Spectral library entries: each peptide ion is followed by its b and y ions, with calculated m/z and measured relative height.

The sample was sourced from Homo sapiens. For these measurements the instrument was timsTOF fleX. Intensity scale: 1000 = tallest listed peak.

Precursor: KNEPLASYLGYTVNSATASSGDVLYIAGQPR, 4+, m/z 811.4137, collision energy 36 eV
272.17,"318" [y2]
321.19,"467" [y6 2+]
372.19,"269" [b3]
400.23,"368" [y3]
402.72,"380" [y7 2+]
457.25,"326" [y4]
459.26,"236" [y8 2+]
528.29,"500" [y5]
537.28,"326" [b10 2+]
582.32,"351" [b5]
618.82,"203" [b11 2+]
638.34,"331" [y12 2+]
641.37,"641" [y6]
653.36,"70" [b6]
669.34,"293" [b12 2+]
717.37,"343" [y14 2+]
718.87,"1000" [b13 2+]
740.39,"58" [b7]
767.90,"182" [y15 2+]
775.90,"339" [b14 2+]
804.44,"731" [y7]
819.41,"570" [b15 2+]
846.93,"322" [y17 2+]
854.93,"264" [b16 2+]
903.46,"112" [b8]
903.95,"190" [y18 2+]
905.45,"50" [b17 2+]
917.52,"223" [y8]
1016.54,"215" [b9]
1016.59,"165" [y9]
1073.56,"194" [b10]
1114.03,"289" [b22 2+]
1114.05,"45" [y22 2+]
1131.62,"302" [y10]
1163.56,"335" [b23 2+]
1188.64,"112" [y11]
1220.11,"355" [b24 2+]
1236.63,"128" [b11]
1275.67,"41" [y12]
1295.64,"157" [y25 2+]
1337.67,"91" [b12]
1433.74,"256" [y14]
1534.79,"198" [y15]

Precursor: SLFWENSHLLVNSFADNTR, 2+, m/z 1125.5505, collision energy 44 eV
663.31,"1000" [b5]
810.37,"381" [y7]
924.42,"478" [y8]
1023.49,"290" [y9]
1114.53,"129" [b9]

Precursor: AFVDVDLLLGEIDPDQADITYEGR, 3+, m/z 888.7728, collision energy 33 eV
361.18,"739" [y3]
524.25,"910" [y4]
526.75,"369" [y9 2+]
532.28,"559" [b5]
625.29,"892" [y5]
632.79,"838" [y11 2+]
647.30,"469" [b6]
690.31,"729" [y12 2+]
738.38,"577" [y6]
746.85,"910" [y13 2+]
811.37,"577" [y14 2+]
839.88,"802" [y15 2+]
853.41,"1000" [y7]
873.47,"640" [b8]
896.42,"829" [y16 2+]
924.44,"532" [y8]
986.56,"522" [b9]
1009.51,"658" [y18 2+]
1043.58,"784" [b10]
1052.50,"441" [y9]
1172.62,"459" [b11]
1264.58,"387" [y11]
1285.70,"234" [b12]
1379.61,"243" [y12]

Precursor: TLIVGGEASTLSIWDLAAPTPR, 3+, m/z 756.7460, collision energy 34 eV
328.22,"394" [b3]
470.27,"1000" [y4]
541.31,"329" [y5]
612.35,"432" [y6]
670.37,"239" [y12 2+]
670.38,"374" [b7]
725.43,"400" [y7]
828.45,"310" [b9]
840.46,"310" [y8]
1026.54,"348" [y9]

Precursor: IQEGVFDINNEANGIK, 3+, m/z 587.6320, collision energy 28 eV
371.19,"314" [b3]
428.21,"277" [b4]
431.26,"423" [y4]
502.30,"577" [y5]
527.28,"431" [b5]
617.81,"511" [y11 2+]
631.34,"927" [y6]
667.34,"606" [y12 2+]
674.35,"453" [b6]
745.38,"591" [y7]
789.38,"285" [b7]
859.43,"1000" [y8]
902.46,"307" [b8]
972.51,"175" [y9]

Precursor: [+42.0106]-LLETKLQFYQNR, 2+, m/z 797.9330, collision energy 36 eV
289.16,"585" [y2]
417.22,"541" [y3]
580.28,"585" [y4]
627.37,"911" [b5]
727.35,"570" [y5]
740.46,"355" [b6]
855.41,"1000" [y6]
868.51,"319" [b7]
968.49,"430" [y7]
1015.58,"81" [b8]
1178.65,"311" [b9]

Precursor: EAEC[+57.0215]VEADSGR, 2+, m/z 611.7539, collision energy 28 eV
201.09,"35" [b2]
232.14,"37" [y2]
319.17,"64" [y3]
330.13,"114" [b3]
434.20,"194" [y4]
490.16,"107" [b4]
505.24,"425" [y5]
589.23,"185" [b5]
634.28,"1000" [y6]
718.27,"90" [b6]
733.35,"598" [y7]
789.31,"26" [b7]
893.38,"414" [y8]
904.34,"35" [b8]
991.37,"42" [b9]
1022.42,"285" [y9]
1048.39,"25" [b10]
1093.46,"41" [y10]

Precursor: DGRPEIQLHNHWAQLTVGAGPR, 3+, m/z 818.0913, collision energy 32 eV
329.19,"390" [y7 2+]
457.25,"212" [y5]
523.77,"390" [b9 2+]
555.25,"747" [b5]
646.85,"630" [y12 2+]
649.32,"616" [b11 2+]
657.37,"267" [y7]
703.87,"1000" [y13 2+]
742.36,"459" [b12 2+]
770.45,"575" [y8]
777.88,"158" [b13 2+]
796.39,"212" [b7]
892.97,"500" [y16 2+]
898.45,"75" [b15 2+]
898.51,"473" [y9]
909.48,"788" [b8]
969.55,"445" [y10]
1046.54,"500" [b9]
1062.56,"534" [y19 2+]
1155.63,"247" [y11]
1160.58,"274" [b10]
1297.64,"301" [b11]

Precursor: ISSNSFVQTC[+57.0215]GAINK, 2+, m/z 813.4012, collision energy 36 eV
261.16,"252" [y2]
374.24,"1000" [y3]
402.20,"567" [b4]
445.28,"756" [y4]
489.23,"622" [b5]
502.30,"433" [y5]
636.30,"622" [b6]
662.33,"968" [y6]
735.37,"685" [b7]
763.38,"512" [y7]
863.43,"685" [b8]
891.44,"638" [y8]
964.47,"173" [b9]
990.50,"449" [y9]
1137.57,"244" [y10]
1252.56,"575" [b12]
1425.68,"370" [y13]